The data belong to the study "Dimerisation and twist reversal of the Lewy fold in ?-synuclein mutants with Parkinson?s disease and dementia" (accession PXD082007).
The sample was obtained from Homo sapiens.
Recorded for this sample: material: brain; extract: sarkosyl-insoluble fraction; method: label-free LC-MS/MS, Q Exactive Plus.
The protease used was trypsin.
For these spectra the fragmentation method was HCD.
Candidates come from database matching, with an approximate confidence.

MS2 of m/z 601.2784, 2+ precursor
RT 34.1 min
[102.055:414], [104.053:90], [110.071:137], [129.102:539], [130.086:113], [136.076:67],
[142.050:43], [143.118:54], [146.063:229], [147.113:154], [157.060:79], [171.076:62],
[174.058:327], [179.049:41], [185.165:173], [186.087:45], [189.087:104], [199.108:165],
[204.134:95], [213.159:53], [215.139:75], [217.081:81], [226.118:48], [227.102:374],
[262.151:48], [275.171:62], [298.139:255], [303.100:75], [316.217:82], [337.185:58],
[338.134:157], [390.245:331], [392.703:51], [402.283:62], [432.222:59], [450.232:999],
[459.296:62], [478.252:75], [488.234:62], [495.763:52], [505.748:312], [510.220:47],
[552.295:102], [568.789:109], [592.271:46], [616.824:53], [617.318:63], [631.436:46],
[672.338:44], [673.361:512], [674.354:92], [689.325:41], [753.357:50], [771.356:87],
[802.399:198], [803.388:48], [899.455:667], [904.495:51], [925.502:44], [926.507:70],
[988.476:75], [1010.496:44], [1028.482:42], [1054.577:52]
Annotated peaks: 102.055 [imm(E)]; 104.053 [imm(M)]; 129.102 [y1-H2O]; 130.086 [y1-NH3]; 146.063 [a1]; 147.113 [y1]; 174.058 [b1]; 199.108 [internal EP-CO]; 227.102 [internal EP]; 298.139 [internal PEA]; 303.100 [b2]; 337.185 [y6²⁺]; 390.245 [y3]; 392.703 [y7-H2O²⁺]; 450.232 [y8²⁺]; 505.748 [y9-H2O²⁺]; 510.220 [internal PEAPD]; 592.271 [p-H2O²⁺]; 673.361 [y6]; 802.399 [y7]; 899.455 [y8]; 1010.496 [y9-H2O]
Leading candidate: (+42.01)-MEPEAPDSRK
P(correct): 0.99
Mods: acetylation on the N-terminus
Molecular formula: C49H80N14O19S
Precursor mass error: -1.9 ppm
Explained intensity: 67%
Bond coverage: 6 of 9
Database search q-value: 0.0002
Source protein: RNA-binding protein Nova-2 (NOVA2, Q9UNW9)
Position in protein: 1-10
Precursor neutral mass: 1200.542 Da